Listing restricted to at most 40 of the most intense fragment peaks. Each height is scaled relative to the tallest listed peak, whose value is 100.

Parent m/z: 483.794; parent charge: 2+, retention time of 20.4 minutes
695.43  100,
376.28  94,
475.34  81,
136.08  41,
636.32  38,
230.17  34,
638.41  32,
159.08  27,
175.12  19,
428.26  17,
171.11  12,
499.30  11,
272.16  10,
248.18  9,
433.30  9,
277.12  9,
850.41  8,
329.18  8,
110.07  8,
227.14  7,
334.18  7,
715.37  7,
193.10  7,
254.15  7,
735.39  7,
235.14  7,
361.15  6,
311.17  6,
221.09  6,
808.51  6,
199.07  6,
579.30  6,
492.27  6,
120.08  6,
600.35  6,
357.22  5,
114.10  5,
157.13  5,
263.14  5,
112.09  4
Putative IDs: {"SAIGYVK[TMT6plex]": "near certain"}
Modified residues: a TMT 6/10/11-plex tag on K7 | Elemental formula: C42[13C]4H76N9[15N]O12 | Theoretical neutral mass: 965.5749 Da | Cleavages seen: 5 of 6 | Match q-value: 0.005 | Observed mass: 965.573 Da
Fragment annotation: [(376.28, "y1 +K[TMT6plex]"), (475.34, "y2 +V"), (638.41, "y3 +Y"), (695.43, "y4 +G"), (808.51, "y5 +I"), (159.08, "b2 +SA"), (272.16, "b3 +I"), (329.18, "b4 +G"), (254.15, "b3-H2O"), (311.17, "b4-H2O"), (171.11, "int IG"), (193.10, "int GY-CO"), (221.09, "int GY"), (235.14, "int YV-CO"), (263.14, "int YV"), (334.18, "int IGY"), (136.08, "imm Y"), (230.17, "tag ion")]

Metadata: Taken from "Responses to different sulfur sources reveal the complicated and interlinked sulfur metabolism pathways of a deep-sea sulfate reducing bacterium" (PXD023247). Sample species: Oceanidesulfovibrio marinus. Protein digestion was performed with trypsin. These are HCD spectra acquired on Q Exactive Plus.